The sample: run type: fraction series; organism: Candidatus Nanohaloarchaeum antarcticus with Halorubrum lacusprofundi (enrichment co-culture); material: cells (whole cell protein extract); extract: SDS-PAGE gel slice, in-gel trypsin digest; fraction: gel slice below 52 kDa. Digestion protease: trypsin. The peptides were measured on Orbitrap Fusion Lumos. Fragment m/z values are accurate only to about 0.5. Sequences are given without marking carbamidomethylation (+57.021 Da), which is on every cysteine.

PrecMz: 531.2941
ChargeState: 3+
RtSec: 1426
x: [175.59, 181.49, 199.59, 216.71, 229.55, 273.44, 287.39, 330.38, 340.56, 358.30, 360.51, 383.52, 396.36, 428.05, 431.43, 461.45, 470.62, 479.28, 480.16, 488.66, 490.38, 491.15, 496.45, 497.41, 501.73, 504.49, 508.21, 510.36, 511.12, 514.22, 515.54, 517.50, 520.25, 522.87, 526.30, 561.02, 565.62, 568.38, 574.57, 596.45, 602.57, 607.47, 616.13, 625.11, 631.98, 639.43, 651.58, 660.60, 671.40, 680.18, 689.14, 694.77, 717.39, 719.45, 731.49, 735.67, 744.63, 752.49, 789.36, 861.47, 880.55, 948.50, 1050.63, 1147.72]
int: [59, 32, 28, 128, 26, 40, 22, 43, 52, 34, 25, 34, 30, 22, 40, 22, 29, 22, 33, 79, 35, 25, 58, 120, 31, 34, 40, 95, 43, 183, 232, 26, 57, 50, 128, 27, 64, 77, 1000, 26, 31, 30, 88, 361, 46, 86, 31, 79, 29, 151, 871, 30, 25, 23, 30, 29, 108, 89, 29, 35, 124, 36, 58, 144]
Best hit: SQGATPGIQLAHAGRK (0.99)
Modified residues: none
Error: +0.9 ppm
Bond coverage: 11 of 15
Observed mass: 1590.860 Da
Ion assignments: y4 (431.43); y5 +H (568.38); y6 +A (639.43); y7 +L (752.49); y8 +Q (880.55); y9(2+) +I (497.41); y10 +G (1050.63); y10(2+) (526.30); y11 +P (1147.72); y11(2+) (574.57); y12(2+) +T (625.11); y13(2+) +A (660.60); y14(2+) +G (689.14); y12-H2O(2+) (616.13); y14-H2O(2+) (680.18); a6 (514.22)